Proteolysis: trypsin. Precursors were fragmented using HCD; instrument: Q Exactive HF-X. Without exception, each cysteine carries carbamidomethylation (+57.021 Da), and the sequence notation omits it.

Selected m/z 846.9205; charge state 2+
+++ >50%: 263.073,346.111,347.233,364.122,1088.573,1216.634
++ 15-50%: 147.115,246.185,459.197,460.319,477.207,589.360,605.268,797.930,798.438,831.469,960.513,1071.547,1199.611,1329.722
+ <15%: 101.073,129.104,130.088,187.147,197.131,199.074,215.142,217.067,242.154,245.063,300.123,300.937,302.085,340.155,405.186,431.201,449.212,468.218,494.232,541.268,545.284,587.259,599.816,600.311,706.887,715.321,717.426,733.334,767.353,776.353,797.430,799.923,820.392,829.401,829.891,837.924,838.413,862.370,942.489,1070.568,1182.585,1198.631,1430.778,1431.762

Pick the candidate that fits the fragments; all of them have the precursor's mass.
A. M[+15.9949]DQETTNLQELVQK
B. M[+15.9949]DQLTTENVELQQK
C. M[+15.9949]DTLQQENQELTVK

C, i.e. M[+15.9949]DTLQQENQELTVK.

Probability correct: 0.99
Peak annotations: Imm-Q = 101.073 | y_1-H2O = 129.104 | y_1-NH3 = 130.088 | y_1 = 147.115 | internal TL-CO = 187.147 | internal TL-H2O = 197.131 | b_2-CH4SO = 199.074 | internal TL = 215.142 | internal LQ = 242.154 | b_2-H2O = 245.063 | y_2 = 246.185 | b_2 = 263.073 | b_3-CH4SO = 300.123 | b_3-H2O = 346.111 | y_3 = 347.233 | b_3 = 364.122 | a_4 = 449.212 | b_4-H2O = 459.197 | y_4 = 460.319 | b_4 = 477.207 | b_5-CH4SO = 541.268 | b_5-H2O = 587.259 | y_5 = 589.360 | y_10-H2O++ = 599.816 | y_10-NH3++ = 600.311 | b_5 = 605.268 | y_12-H2O++ = 706.887 | b_6-H2O = 715.321 | y_6 = 717.426 | b_6 = 733.334 | y_7 = 831.469 | precursor-NH3++ = 838.413 | b_7 = 862.370 | y_8 = 960.513 | y_9-H2O = 1070.568 | y_9-NH3 = 1071.547 | y_9 = 1088.573 | y_10-H2O = 1198.631 | y_10-NH3 = 1199.611 | y_10 = 1216.634 | y_11 = 1329.722 | y_12 = 1430.778